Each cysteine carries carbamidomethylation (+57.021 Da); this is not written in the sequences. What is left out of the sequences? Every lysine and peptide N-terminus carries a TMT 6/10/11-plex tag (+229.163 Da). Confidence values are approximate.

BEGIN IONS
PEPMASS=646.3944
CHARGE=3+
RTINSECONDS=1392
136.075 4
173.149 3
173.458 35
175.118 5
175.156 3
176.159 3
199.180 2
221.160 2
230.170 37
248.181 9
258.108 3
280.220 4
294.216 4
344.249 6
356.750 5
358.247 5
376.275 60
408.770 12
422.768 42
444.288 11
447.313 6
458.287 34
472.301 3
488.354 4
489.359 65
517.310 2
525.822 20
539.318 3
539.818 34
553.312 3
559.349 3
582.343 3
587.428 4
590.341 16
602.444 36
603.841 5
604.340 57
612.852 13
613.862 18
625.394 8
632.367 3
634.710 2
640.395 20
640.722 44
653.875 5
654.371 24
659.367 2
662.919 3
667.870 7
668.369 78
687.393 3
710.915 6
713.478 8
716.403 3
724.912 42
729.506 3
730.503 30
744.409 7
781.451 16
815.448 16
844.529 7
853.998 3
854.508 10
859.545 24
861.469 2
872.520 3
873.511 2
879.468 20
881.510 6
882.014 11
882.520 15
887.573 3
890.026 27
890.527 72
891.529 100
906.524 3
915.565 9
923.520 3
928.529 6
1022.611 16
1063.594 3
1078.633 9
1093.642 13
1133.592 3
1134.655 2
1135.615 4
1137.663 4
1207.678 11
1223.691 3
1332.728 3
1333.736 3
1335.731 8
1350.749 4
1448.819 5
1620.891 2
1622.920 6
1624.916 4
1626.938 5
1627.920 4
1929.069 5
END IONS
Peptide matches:
1. KQEAYEQLLK (confidence 99%)
PTMs: only the fixed ones
Elemental formula: C80[13C]12H152N17[15N]3O24
Precursor error: +0.6 ppm
Explained intensity: 55%
Backbone bonds with an ion: 9 of 9
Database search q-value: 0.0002
Protein: Meiosis-specific nuclear structural protein 1 (MNS1, Q8NEH6)
Protein positions: 202-211
Neutral mass: 1936.161 Da
Order not fixed by the main ion series: none
Peak assignments: imm(Y) 136.075, tag ion 230.170, int. QE 258.108, b(1)²⁺ 294.216, b(2)²⁺ 358.247, y(1) 376.275, b(3)²⁺ 422.768, b(4)²⁺ 458.287, y(2) 489.359, b(5)²⁺ 539.818, b(1) 587.428, y(3) 602.444, b(6)²⁺ 604.340, precursor-H2O³⁺ 640.395, precursor-NH3³⁺ 640.722, b(7)-H2O²⁺ 659.367, b(7)²⁺ 668.369, y(4)-NH3 713.478, b(8)-NH3²⁺ 716.403, b(8)²⁺ 724.912, y(4) 730.503, b(9)²⁺ 781.451, b(3) 844.529, y(5) 859.545, a(4) 887.573, b(4) 915.565, y(6) 1022.611, b(5) 1078.633, y(7) 1093.642, b(6) 1207.678, y(9)-H2O 1332.728, y(9)-H2O M+1 1333.736, b(7) 1335.731, y(9) 1350.749, b(8) 1448.819

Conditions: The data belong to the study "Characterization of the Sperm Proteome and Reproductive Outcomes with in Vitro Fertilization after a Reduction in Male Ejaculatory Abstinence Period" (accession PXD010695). Species: Homo sapiens. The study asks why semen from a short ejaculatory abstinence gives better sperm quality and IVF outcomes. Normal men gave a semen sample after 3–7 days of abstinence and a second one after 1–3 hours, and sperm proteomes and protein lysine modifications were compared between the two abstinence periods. Experimental condition: material: sperm from semen; clinical group: normal. The proteins were cleaved with trypsin. Acquired on Orbitrap Fusion with HCD.